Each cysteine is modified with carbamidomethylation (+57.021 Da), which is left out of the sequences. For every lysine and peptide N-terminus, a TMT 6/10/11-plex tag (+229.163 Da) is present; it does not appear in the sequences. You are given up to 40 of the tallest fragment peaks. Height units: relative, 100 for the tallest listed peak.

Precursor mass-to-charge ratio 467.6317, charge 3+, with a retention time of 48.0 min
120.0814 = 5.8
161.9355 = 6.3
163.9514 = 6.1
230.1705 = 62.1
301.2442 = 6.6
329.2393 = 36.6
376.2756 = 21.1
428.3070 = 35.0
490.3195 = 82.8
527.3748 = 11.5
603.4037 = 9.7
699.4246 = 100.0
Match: VVVGDVLNK
Confidence in the match: near certain
Close rivals: none found
Modified residues: only the fixed ones | Calculated mass: 1399.8804 Da | Share of listed intensity explained: 95% | Taxon: Danio rerio | Neutral mass: 1399.873 Da
Ion assignments:
376.2756 → y1+
490.3195 → y2+
603.4037 → y3+
329.2393 → b1+
428.3070 → b2+
527.3748 → b3+
699.4246 → b5+
301.2442 → a1+
230.1705 → intact tag

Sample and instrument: The sample material stems from Danio rerio. Experimental condition: material: liver; time: 21 days exposure. Digestion protease: trypsin. Run on Q Exactive.